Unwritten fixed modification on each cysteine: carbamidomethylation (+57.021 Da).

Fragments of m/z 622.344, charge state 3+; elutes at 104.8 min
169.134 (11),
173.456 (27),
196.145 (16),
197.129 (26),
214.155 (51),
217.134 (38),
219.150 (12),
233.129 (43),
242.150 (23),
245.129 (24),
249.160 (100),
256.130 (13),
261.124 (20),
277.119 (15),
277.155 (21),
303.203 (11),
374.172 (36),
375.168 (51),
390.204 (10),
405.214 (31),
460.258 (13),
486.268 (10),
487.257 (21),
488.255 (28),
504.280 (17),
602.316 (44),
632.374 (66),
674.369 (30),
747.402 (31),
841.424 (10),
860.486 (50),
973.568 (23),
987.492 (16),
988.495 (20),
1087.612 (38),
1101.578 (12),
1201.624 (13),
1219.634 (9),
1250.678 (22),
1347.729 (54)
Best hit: YIQIPYNILDTRLDK [confident]
Chemical formula: C86H137N21O25 | Theoretical neutral mass: 1864.0094 Da | Share of listed intensity explained: 64% | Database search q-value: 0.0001
Identified fragments:
632.374 y5
747.402 y6 +D
860.486 y7 +L
973.568 y8 +I
1087.612 y9 +N
1250.678 y10 +Y
1347.729 y11 +P
674.369 y11 2+
277.155 b2 +YI
405.214 b3 +Q
249.160 a2
214.155 internal IQ-CO
233.129 internal PY-CO
242.150 internal IQ
261.124 internal PY
375.168 internal PYN
486.268 internal LDTR
488.255 internal IPYN
504.280 internal YNIL

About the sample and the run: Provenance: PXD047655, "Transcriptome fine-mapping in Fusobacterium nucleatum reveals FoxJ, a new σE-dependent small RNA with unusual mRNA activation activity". The sample was sourced from Fusobacterium nucleatum subsp. nucleatum ATCC 23726. Sample conditions: strain: ATCC 23726; material: cells; genome: NZ_CP028109.1. The proteins had been digested by trypsin. The peptide ions were fragmented by HCD; the mass spectrometer was Orbitrap Fusion.